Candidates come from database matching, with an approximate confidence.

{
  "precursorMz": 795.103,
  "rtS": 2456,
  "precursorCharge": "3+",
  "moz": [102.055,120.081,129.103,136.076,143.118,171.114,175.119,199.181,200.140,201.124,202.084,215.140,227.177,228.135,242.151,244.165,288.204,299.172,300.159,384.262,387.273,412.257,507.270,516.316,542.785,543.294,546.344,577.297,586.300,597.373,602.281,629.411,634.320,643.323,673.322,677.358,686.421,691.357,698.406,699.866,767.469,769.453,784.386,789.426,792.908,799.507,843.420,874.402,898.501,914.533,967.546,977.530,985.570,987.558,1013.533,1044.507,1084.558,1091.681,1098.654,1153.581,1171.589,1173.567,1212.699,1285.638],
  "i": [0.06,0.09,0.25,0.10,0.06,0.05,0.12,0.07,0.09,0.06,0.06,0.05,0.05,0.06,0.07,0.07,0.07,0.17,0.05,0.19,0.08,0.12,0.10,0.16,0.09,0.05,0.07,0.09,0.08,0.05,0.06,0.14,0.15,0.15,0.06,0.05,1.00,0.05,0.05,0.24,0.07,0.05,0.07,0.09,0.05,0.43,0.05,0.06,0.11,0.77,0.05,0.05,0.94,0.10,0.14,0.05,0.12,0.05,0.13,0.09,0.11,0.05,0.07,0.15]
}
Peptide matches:
#1 AGIGIGKTAEDASNLADIGLEVIR, 99%
Modifications: none; Molecular formula: C102H175N29O36; Calculated monoisotopic mass: 2382.2755 Da; Neutral mass: 2382.287 Da; Order not fixed by the main ion series: A1-I3, G6-K7, T8-A9, G19-L20
Annotated peaks: 102.055 [imm(E)], 143.118 [int(GI-CO)], 171.114 [int(GI)], 175.119 [y1], 200.140 [int(NL-CO)], 202.084 [int(SN)], 228.135 [int(NL)], 242.151 [b3], 288.204 [y2], 299.172 [b4], 384.262 [a5], 387.273 [y3], 412.257 [b5], 507.270 [b11++], 516.316 [y4], 542.785 [b12++], 577.297 [b13-H2O++], 586.300 [b13++], 597.373 [b7], 634.320 [b14-H2O++], 643.323 [b14++], 686.421 [y6], 691.357 [b15-NH3++], 699.866 [b15++], 769.453 [b9], 784.386 [b17-NH3++], 789.426 [p-NH3+++], 792.908 [b17++], 799.507 [y7], 898.501 [b10], 914.533 [y8], 977.530 [y19-H2O++], 985.570 [y9], 1013.533 [b11], 1084.558 [b12], 1098.654 [y10], 1153.581 [b13-H2O], 1171.589 [b13], 1212.699 [y11], 1285.638 [b14]

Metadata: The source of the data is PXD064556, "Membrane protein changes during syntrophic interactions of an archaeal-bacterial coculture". The study's record names Nitratidesulfovibrio vulgaris str. Hildenborough and Methanococcus maripaludis S2. Sample conditions: treatment: monoculture; material: whole cells; medium: CCMA medium, anaerobic, 37 °C; time: stationary phase. Proteins were cut into peptides with trypsin. The mass spectrometer used was Orbitrap Exploris 480, with HCD as the fragmentation method.